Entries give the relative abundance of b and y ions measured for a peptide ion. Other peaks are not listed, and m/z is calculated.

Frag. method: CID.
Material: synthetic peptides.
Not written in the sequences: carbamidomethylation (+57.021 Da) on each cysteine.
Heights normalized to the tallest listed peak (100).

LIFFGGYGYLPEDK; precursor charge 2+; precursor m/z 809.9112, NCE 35
pico 262.140 intens. 5.0 y2
pico 374.244 intens. 5.0 b3
pico 391.182 intens. 2.0 y3
pico 488.235 intens. 100.0 y4
pico 521.312 intens. 3.0 b4
pico 578.334 intens. 2.0 b5
pico 601.319 intens. 23.0 y5
pico 623.293 intens. 2.0 y11²⁺
pico 635.355 intens. 3.0 b6
pico 696.827 intens. 34.0 y12²⁺
pico 753.369 intens. 3.0 y13²⁺
pico 764.383 intens. 7.0 y6
pico 798.419 intens. 8.0 b7
pico 821.404 intens. 17.0 y7
pico 855.440 intens. 3.0 b8
pico 984.467 intens. 9.0 y8
pico 1018.503 intens. 22.0 b9
pico 1041.489 intens. 12.0 y9
pico 1098.510 intens. 26.0 y10
pico 1131.587 intens. 82.0 b10
pico 1228.640 intens. 2.0 b11
pico 1245.579 intens. 14.0 y11
pico 1357.683 intens. 4.0 b12
pico 1392.647 intens. 13.0 y12
pico 1472.710 intens. 3.0 b13

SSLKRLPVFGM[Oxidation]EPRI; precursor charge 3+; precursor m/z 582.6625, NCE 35
pico 385.256 intens. 96.8 y3
pico 433.215 intens. 6.5 y7²⁺
pico 441.282 intens. 16.1 b8²⁺
pico 514.298 intens. 19.4 y4
pico 531.276 intens. 6.5 y9²⁺
pico 572.352 intens. 6.5 b5
pico 616.845 intens. 6.5 b11²⁺
pico 661.334 intens. 9.7 y5
pico 665.869 intens. 19.4 y11²⁺
pico 681.366 intens. 100.0 b12²⁺
pico 685.436 intens. 6.5 b6
pico 718.355 intens. 32.3 y6
pico 729.916 intens. 38.7 y12²⁺
pico 786.458 intens. 25.8 y13²⁺
pico 865.424 intens. 35.5 y7
pico 881.557 intens. 12.9 b8

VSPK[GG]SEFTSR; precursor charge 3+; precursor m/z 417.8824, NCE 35
pico 187.108 intens. 16.0 b2
pico 255.637 intens. 8.0 y4²⁺
pico 262.151 intens. 3.0 y2
pico 263.653 intens. 3.0 b4²⁺
pico 363.199 intens. 20.0 y3
pico 363.674 intens. 5.0 y6²⁺
pico 371.690 intens. 14.0 b6²⁺
pico 445.224 intens. 7.0 b7²⁺
pico 495.748 intens. 2.0 b8²⁺
pico 510.267 intens. 18.0 y4
pico 526.298 intens. 3.0 b4
pico 533.270 intens. 100.0 y8²⁺
pico 576.786 intens. 5.0 y9²⁺
pico 613.330 intens. 1.0 b5
pico 742.373 intens. 3.0 b6

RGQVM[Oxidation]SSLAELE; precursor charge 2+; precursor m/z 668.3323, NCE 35
pico 261.145 intens. 10.0 y2
pico 390.187 intens. 3.0 y3
pico 441.257 intens. 3.0 b4
pico 461.224 intens. 5.0 y4
pico 473.742 intens. 7.0 b9²⁺
pico 538.264 intens. 72.0 b10²⁺
pico 574.308 intens. 2.0 y5
pico 588.292 intens. 4.0 b5
pico 594.806 intens. 100.0 b11²⁺
pico 748.372 intens. 3.0 y7
pico 762.356 intens. 3.0 b7
pico 875.440 intens. 11.0 b8
pico 895.408 intens. 1.0 y8
pico 946.477 intens. 16.0 b9
pico 1075.520 intens. 39.0 b10
pico 1188.604 intens. 2.0 b11

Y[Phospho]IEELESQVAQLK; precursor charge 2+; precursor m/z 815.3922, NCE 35
pico 260.197 intens. 9.0 y2
pico 357.121 intens. 23.0 b2
pico 388.255 intens. 18.0 y3
pico 459.293 intens. 44.0 y4
pico 486.164 intens. 11.0 b3
pico 558.361 intens. 35.0 y5
pico 615.206 intens. 33.0 b4
pico 637.335 intens. 10.0 y11²⁺
pico 686.420 intens. 15.0 y6
pico 693.877 intens. 1.0 y12²⁺
pico 728.290 intens. 45.0 b5
pico 773.452 intens. 80.0 y7
pico 857.333 intens. 39.0 b6
pico 902.494 intens. 100.0 y8
pico 944.365 intens. 6.0 b7
pico 1015.578 intens. 60.0 y9
pico 1072.423 intens. 19.0 b8
pico 1144.621 intens. 42.0 y10
pico 1171.492 intens. 46.0 b9
pico 1242.529 intens. 26.0 b10
pico 1273.663 intens. 25.0 y11
pico 1370.588 intens. 25.0 b11
pico 1483.672 intens. 22.0 b12

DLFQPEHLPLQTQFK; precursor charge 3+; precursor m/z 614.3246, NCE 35
pico 229.118 intens. 8.0 b2
pico 376.187 intens. 9.0 b3
pico 431.245 intens. 6.0 y7²⁺
pico 490.745 intens. 2.0 b8²⁺
pico 504.245 intens. 8.0 b4
pico 523.287 intens. 2.0 y4
pico 556.317 intens. 2.0 y9²⁺
pico 595.814 intens. 4.0 b10²⁺
pico 651.346 intens. 3.0 y5
pico 659.843 intens. 4.0 b11²⁺
pico 669.364 intens. 79.0 y11²⁺
pico 733.394 intens. 28.0 y12²⁺
pico 764.430 intens. 1.0 y6
pico 806.928 intens. 100.0 y13²⁺
pico 861.483 intens. 4.0 y7
pico 980.484 intens. 2.0 b8

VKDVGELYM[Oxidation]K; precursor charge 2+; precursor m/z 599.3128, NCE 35
pico 228.171 intens. 15.0 b2
pico 294.148 intens. 5.0 y2
pico 343.198 intens. 15.0 b3
pico 371.211 intens. 16.0 b7²⁺
pico 428.218 intens. 1.0 y7²⁺
pico 442.266 intens. 11.0 b4
pico 457.212 intens. 10.0 y3
pico 499.287 intens. 2.0 b5
pico 549.779 intens. 35.0 y9²⁺
pico 570.296 intens. 14.0 y4
pico 628.330 intens. 8.0 b6
pico 699.338 intens. 6.0 y5
pico 741.414 intens. 8.0 b7
pico 756.360 intens. 48.0 y6
pico 855.428 intens. 29.0 y7
pico 904.477 intens. 7.0 b8
pico 970.455 intens. 100.0 y8
pico 1051.513 intens. 8.0 b9